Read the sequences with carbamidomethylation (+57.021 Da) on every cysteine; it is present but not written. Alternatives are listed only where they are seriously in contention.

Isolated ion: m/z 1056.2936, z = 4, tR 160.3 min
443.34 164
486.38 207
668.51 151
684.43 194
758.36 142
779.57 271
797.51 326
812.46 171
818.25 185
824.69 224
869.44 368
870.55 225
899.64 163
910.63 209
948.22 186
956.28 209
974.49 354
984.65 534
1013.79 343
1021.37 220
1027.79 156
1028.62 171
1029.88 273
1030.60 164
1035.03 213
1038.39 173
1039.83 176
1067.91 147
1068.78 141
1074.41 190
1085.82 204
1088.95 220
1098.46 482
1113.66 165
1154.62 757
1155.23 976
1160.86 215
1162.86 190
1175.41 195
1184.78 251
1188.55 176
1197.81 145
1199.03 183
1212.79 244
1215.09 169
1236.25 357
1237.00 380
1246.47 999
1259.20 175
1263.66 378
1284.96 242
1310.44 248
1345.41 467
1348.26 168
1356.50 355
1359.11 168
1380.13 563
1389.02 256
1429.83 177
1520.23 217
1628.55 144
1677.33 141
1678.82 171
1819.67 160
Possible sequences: no reliable match

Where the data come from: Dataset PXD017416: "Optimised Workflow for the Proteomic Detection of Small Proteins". The sample under study is from Bacillus subtilis subsp. subtilis str. 168. Recorded for this sample: strain: 168 trp+; material: cells; extract: Lys-C digest; method: LTQ Orbitrap Elite, CID. Acquired with CID fragmentation. MS2 resolution: low (0.5 m/z tolerance).